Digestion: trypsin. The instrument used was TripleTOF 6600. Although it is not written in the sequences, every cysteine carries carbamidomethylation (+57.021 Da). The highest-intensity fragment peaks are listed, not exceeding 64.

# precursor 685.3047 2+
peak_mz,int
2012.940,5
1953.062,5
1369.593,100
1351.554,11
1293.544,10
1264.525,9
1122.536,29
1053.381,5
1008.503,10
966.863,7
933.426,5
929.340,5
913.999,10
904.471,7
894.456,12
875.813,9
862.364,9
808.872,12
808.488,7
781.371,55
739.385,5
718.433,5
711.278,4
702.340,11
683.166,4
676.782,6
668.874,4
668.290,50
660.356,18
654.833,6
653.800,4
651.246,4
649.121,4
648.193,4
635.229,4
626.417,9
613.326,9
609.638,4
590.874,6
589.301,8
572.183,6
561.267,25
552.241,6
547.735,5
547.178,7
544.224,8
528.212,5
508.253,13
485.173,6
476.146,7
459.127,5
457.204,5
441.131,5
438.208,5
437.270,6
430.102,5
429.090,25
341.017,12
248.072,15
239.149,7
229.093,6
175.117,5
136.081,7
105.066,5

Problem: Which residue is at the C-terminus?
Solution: Arginine, written R.

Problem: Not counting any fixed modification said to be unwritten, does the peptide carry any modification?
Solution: No, there is none to report.

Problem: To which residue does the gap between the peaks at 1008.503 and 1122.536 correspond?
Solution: A gap of 114.033 fits asparagine (N), residue mass 114.043.

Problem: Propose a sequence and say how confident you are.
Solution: SCNNLLCAFDR, 99%

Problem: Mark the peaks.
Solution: 175.117 (y1), 508.253 (y4), 668.290 (y5), 781.371 (y6), 894.456 (y7), 1008.503 (y8), 1122.536 (y9), 248.072 (b2), 702.340 (b6), 862.364 (b7), 651.246 (y5-NH3), 459.127 (b4-NH3), 676.782 (p-NH3²⁺)